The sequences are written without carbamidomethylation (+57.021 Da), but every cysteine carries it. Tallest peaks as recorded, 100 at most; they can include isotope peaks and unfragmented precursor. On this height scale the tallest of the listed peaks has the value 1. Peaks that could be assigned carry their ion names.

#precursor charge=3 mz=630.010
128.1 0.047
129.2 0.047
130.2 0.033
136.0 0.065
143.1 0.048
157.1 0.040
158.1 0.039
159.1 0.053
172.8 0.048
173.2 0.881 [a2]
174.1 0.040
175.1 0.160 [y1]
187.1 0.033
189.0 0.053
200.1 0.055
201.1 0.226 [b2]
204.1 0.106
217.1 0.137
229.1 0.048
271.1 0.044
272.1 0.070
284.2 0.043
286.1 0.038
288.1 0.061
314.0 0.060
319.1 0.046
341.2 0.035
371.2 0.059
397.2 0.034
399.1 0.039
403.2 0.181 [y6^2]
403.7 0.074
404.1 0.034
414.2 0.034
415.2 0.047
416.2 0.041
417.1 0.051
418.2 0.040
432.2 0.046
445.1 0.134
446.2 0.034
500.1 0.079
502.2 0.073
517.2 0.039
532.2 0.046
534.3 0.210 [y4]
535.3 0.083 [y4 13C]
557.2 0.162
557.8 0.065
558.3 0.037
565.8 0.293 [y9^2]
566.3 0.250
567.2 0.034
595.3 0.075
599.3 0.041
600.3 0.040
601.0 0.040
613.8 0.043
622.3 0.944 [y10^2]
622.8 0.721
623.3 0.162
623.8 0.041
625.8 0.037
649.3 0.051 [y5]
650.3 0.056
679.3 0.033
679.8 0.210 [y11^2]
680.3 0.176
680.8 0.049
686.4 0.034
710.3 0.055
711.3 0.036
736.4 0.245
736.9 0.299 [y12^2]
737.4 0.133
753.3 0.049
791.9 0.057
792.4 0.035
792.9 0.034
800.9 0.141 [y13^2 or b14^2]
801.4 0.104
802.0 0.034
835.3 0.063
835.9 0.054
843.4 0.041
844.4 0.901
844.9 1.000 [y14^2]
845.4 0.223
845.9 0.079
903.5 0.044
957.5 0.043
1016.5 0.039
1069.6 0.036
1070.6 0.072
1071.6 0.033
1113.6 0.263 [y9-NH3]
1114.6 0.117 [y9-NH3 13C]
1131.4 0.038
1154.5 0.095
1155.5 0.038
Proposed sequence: SISELDIPLDRDVFLR
Match probability: 99%
Close rivals: none
Modified residues: none
Explained intensity: 42%
Backbone bonds with an ion: 9 of 15
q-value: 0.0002
Measured neutral mass: 1887.008 Da
Order taken from the database: S1-I2, S3-E4, P8-D10, V13-L15

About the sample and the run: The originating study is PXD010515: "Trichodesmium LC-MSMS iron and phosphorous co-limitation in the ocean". Species sampled: Trichodesmium erythraeum IMS101. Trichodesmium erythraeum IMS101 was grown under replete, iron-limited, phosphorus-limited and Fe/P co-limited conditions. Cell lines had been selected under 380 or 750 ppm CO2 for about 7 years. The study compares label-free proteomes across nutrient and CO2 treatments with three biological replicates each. The sample: strain: IMS101. Enzyme: trypsin. Instrument: Orbitrap Fusion. The fragment scans are low resolution (about ±0.5 m/z).